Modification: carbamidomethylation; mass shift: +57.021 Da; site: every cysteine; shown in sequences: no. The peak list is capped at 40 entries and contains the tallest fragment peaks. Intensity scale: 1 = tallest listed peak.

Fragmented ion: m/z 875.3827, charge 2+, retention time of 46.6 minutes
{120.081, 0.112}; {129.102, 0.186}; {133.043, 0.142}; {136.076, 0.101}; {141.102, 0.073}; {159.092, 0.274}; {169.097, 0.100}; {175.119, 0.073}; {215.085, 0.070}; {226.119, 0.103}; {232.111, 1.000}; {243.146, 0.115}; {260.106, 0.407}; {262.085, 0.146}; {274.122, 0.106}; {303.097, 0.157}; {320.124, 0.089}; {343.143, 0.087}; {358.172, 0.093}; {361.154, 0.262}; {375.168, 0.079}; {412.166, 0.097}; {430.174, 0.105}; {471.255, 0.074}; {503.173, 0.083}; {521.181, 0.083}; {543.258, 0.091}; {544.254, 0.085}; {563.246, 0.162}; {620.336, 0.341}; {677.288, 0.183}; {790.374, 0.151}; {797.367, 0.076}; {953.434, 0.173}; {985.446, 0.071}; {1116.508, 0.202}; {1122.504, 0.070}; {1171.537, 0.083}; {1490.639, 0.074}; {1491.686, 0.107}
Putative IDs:
* CVTCIYYLNKDWD (99%)
Molecular formula: C78H112N18O24S2
Theoretical neutral mass: 1748.7538 Da
Precursor mass error: -1.7 ppm
Backbone bonds with an ion: 9 of 12
Protein's organism: Homo sapiens
Precursor neutral mass: 1748.751 Da
What each peak is: 133.04: a1 | 136.08: Y immonium | 159.09: W immonium | 232.11: a2 | 243.15: internal NK | 260.11: b2 | 262.09: internal TC | 274.12: internal CI | 320.12: y2 | 343.14: b3-H2O | 358.17: internal NKD | 361.15: b3 | 375.17: internal TCI | 471.26: internal LNKD | 503.17: b4-H2O | 521.18: b4 | 544.25: internal NKDW | 563.25: y4 | 677.29: y5 | 790.37: y6 | 953.43: y7 | 1116.51: y8

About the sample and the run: Sample species: Homo sapiens. The sample: strain: HEK293T; medium: DMEM with 10% fetal calf serum and 2 mM glutamine; method: Q Exactive, HCD, label-free. Fragmentation by HCD.